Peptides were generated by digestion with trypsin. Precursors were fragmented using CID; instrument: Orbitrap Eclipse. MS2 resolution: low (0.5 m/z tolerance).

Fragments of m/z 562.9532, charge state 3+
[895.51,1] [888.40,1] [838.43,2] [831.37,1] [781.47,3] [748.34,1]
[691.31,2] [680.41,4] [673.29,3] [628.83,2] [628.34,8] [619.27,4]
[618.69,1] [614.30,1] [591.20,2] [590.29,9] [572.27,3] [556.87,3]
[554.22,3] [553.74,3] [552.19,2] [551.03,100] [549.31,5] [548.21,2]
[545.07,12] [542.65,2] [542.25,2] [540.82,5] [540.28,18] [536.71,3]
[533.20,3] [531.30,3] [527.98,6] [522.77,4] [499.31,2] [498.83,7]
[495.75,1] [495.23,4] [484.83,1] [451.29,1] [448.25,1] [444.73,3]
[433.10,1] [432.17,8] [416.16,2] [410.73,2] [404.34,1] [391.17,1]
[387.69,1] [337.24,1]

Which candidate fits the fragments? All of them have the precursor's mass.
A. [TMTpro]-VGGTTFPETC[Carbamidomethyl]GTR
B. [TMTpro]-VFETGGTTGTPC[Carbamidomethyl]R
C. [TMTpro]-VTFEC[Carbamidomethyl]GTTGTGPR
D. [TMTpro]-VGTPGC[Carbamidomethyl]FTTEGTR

B, peptide [TMTpro]-VFETGGTTGTPC[Carbamidomethyl]R. b and y ions matched: 3 for A, 10 for B, 2 for C and 1 for D.

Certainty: high, 99%
Fragment assignments: 432.17: y3, 433.10: y3 isotope, 498.83: b7^2, 533.20: y4, 540.28: b8-H2O^2, 549.31: b8^2, 572.27: y5-H2O, 590.29: y5, 591.20: y5 isotope, 619.27: b10-H2O^2, 628.34: b10^2, 673.29: y6-H2O, 680.41: b3, 691.31: y6, 781.47: b4, 895.51: b6